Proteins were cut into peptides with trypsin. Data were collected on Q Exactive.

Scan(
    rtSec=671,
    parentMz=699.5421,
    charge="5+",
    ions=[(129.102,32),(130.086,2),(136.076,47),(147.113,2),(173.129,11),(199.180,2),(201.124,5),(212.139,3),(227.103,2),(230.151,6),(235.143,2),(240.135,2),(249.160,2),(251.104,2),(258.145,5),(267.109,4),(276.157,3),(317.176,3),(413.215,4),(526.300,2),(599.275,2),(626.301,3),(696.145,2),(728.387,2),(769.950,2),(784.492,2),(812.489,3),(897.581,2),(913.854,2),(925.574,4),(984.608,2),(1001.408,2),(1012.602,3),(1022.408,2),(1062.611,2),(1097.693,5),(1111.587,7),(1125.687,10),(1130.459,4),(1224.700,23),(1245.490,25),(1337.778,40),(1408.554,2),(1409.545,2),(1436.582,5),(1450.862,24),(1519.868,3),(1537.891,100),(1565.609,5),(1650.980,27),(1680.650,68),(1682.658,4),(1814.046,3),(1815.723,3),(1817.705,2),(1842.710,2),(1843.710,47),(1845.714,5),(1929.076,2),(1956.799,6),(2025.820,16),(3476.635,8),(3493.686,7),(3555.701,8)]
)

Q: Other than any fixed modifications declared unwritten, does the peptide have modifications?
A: The answer is no.

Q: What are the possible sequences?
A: CCTKPESERMPCAEDYLSLILNRLCVLHEK
Confidence in the match: 0.99

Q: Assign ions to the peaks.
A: {"1537.89": "y13", "1680.65": "b15", "136.08": "imm(Y)", "1843.71": "b16", "1337.78": "y11", "129.10": "y1-H2O", "1650.98": "y14", "1245.49": "b11-NH3", "1450.86": "y12", "1224.70": "y10", "2025.82": "b18-H2O", "173.13": "int LS-CO", "3493.69": "precursor", "1111.59": "y9", "230.15": "int TK", "1956.80": "b17", "1565.61": "b14", "1436.58": "b13", "201.12": "int LS", "258.15": "y2-H2O", "413.22": "y3", "267.11": "b5²⁺", "1814.05": "y15", "1519.87": "y13-H2O", "212.14": "int TK-H2O", "1815.72": "a16", "276.16": "y2", "696.15": "precursor-NH3⁵⁺", "1022.41": "b18²⁺", "728.39": "y6", "227.10": "int PE", "526.30": "y4", "1929.08": "y16", "147.11": "y1", "913.85": "b16-NH3²⁺", "130.09": "y1-NH3"}

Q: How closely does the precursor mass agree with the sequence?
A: m/z (calc) = 699.5412; error = +1.3 ppm.